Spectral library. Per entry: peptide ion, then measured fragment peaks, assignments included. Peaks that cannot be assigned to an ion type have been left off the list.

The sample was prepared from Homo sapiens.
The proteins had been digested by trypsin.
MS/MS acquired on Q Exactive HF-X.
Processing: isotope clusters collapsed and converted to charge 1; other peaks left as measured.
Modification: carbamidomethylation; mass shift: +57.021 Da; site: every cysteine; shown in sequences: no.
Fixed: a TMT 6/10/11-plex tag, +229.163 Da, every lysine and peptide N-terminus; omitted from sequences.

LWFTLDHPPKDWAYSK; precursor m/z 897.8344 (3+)
[
110.071|39% imm(H)
120.081|9% imm(F)
136.076|25% imm(Y)
159.092|9% imm(W)
230.170|100% tag ion
315.259|11% a1
343.254|20% b1
376.275|46% y1
463.307|12% y2
529.334|12% b2
626.370|7% y3
667.397|6% int PPKD
676.403|8% b3
777.451|8% b4
883.482|9% y5
1005.560|37% b6
1142.618|12% b7
1452.824|22% y8
1531.872|4% y9-H2O
1549.878|72% y9
1686.935|13% y10
]
Confidence: confident